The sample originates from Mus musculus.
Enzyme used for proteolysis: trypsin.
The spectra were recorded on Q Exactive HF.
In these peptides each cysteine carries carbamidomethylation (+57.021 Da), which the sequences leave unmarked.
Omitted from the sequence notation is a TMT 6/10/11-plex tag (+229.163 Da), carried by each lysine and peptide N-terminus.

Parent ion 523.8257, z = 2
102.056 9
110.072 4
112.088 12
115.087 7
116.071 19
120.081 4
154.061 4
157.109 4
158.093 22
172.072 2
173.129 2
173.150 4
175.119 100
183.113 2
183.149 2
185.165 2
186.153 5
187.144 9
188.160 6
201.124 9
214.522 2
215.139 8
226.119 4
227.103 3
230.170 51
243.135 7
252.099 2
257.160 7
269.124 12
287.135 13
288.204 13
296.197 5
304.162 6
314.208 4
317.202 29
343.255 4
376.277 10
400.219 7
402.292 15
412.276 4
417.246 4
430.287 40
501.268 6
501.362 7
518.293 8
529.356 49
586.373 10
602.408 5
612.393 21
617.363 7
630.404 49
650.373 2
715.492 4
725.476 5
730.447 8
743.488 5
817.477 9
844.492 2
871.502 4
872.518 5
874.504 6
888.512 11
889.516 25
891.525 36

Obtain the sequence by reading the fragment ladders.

The precursor appears at m/z 523.8257 with charge 2+; its neutral mass is 1045.637 Da.

The y-ion series, read from the C-terminus, with a start of 19.018 (water plus a proton):
y1 175.119: +156.101 = R
y2 304.162: +129.043 = E
y3 417.246: +113.084 = L/I
y4 518.293: +101.047 = T
y5 617.363: +99.070 = V
y6 730.447: +113.084 = L/I
What is left from the last y ion to MH+: 316.20 = S with the terminal +229.16

b series from the N-terminal end, starting value H+ (1.007):
b1 317.202: +316.195 = S with the terminal +229.16
b2 430.287: +113.085 = L/I
b3 529.356: +99.069 = V
b4 630.404: +101.048 = T
b5 743.488: +113.084 = L/I
From the last b ion to the whole peptide (MH+, less water): 285.15 = a gap, perhaps E + R, or V + W

The peptide SIVTLER is the match, with a theoretical mass of 1045.633 Da. The ladders do not distinguish L from I.

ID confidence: 99%
Ion assignments: 102.056 (E immonium), 112.088 (R-NH3 immonium), 157.109 (y1-H2O), 158.093 (y1-NH3), 173.129 (int. VT-CO), 175.119 (y1), 183.113 (int. VT-H2O), 187.144 (int. TL-CO), 201.124 (int. VT), 215.139 (int. TL), 230.170 (tag ion), 243.135 (int. LE), 287.135 (y2-NH3), 296.197 (int. IVT-H2O), 304.162 (y2), 314.208 (int. IVT), 317.202 (b1), 400.219 (y3-NH3), 402.292 (a2), 412.276 (b2-H2O), 417.246 (y3), 430.287 (b2), 501.268 (y4-NH3), 501.362 (a3), 518.293 (y4), 529.356 (b3), 602.408 (a4), 612.393 (b4-H2O), 617.363 (y5), 630.404 (b4), 715.492 (a5), 725.476 (b5-H2O), 730.447 (y6), 743.488 (b5)